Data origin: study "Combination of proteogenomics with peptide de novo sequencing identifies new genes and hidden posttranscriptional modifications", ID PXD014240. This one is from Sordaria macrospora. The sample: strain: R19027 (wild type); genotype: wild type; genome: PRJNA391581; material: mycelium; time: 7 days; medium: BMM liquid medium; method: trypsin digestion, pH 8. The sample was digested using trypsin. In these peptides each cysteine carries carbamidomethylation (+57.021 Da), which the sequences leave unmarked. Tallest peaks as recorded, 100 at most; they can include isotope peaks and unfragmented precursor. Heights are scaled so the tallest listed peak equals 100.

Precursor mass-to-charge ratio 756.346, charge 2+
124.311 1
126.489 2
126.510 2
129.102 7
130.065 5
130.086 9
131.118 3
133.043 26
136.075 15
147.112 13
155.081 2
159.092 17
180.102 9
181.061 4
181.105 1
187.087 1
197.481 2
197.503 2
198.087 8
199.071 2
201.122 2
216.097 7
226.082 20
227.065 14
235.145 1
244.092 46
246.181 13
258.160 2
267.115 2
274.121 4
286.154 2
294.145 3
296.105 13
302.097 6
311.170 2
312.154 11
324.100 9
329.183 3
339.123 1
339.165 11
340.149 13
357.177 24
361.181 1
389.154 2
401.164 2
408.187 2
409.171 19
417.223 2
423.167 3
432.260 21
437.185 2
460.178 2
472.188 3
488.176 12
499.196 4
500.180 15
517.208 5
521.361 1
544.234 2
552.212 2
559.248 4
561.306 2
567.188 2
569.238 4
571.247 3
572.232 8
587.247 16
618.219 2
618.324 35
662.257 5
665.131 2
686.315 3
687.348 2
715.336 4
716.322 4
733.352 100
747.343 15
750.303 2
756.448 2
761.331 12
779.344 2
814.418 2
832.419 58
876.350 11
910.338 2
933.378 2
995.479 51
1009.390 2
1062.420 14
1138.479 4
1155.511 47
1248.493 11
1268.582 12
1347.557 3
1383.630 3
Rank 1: QDICYVN(deam)GEWVK - 99%
Mods: deamidation on N7 | Theoretical neutral mass: 1510.6762 Da | Backbone bonds with an ion: 11 of 11 | Protein: Succinate-semialdehyde dehydrogenase (SMACR_00212, A0A8S9A7Z7) | Protein positions: 54-65 | Taxon: Sordaria macrospora
Assigned peaks: 733.35 y6, 832.42 y7, 995.48 y8, 1155.51 y9, 244.09 b2, 618.32 y5, 133.04 imm C(cam), 357.18 b3, 432.26 y3, 226.08 b2-H2O, 159.09 imm W, 747.34 precursor-H2O++, 500.18 b4-NH3, 136.08 imm Y, 227.07 b2-NH3, 1062.42 b9-H2O, 340.15 b3-NH3, 246.18 y2, 147.11 y1, 296.11 int CY-CO, 488.18 int N(deam)GEW, 1268.58 y10, 761.33 b6-H2O, 876.35 b7-H2O, 339.17 b3-H2O, 1248.49 b10-H2O, 130.09 y1-NH3, 324.10 int CY, 129.10 y1-H2O, 216.10 a2, 302.10 int N(deam)GE, 662.26 b5-H2O, 517.21 b4, 716.32 y6-NH3, 1138.48 y9-NH3, 499.20 b4-H2O, 715.34 y6-H2O, 274.12 int IC, 1383.63 y11, 329.18 a3, 1347.56 b11-H2O, 423.17 int CYV, 437.19 int ICY, 561.31 y4, 552.21 int DICY, 258.16 int WV-CO, 933.38 b8-H2O, 814.42 y7-H2O, 401.16 int VN(deam)GE, 779.34 b6, 286.15 int WV